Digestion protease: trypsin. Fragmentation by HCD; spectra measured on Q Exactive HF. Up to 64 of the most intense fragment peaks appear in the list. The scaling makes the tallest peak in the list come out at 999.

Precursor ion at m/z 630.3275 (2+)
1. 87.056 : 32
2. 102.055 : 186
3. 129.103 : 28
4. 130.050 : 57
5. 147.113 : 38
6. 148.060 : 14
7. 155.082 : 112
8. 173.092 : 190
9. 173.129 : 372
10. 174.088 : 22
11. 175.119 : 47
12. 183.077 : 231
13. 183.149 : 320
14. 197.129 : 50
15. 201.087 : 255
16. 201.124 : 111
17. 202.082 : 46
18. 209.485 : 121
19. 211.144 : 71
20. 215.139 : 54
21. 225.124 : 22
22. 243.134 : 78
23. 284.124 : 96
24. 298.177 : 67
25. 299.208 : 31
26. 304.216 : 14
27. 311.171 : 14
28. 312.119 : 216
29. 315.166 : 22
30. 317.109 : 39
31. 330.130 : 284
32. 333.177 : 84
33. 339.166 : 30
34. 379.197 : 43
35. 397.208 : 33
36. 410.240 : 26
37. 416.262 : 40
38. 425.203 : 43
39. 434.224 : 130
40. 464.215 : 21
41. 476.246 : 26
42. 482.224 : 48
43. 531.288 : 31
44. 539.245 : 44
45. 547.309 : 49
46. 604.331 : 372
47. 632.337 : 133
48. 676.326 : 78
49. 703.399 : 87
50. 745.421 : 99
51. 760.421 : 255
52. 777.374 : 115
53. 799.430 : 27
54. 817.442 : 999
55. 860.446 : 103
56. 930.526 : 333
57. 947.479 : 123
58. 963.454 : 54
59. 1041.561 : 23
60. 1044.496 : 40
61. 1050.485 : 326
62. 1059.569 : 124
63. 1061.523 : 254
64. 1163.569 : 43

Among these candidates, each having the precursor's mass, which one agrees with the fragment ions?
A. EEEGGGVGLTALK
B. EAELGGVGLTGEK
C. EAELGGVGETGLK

B fits best.

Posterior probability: 0.99
Fragment ions: [(817.442, "y9+"), (604.331, "y6+"), (930.526, "y10+"), (330.130, "b3+"), (201.087, "b2+"), (760.421, "y8+"), (183.077, "b2-H2O+"), (312.119, "b3-H2O+"), (173.092, "a2+"), (102.055, "a1+"), (434.224, "y4+"), (1059.569, "y11+"), (703.399, "y7+"), (333.177, "y3+"), (243.134, "internal EL"), (215.139, "internal LT"), (197.129, "internal LT-H2O"), (547.309, "y5+"), (482.224, "b5-H2O+"), (539.245, "b6-H2O+"), (425.203, "b4-H2O+"), (147.113, "y1+"), (129.103, "y1-H2O+"), (799.430, "y9-H2O+"), (1041.561, "y11-H2O+"), (225.124, "internal EL-H2O"), (315.166, "y3-H2O+")]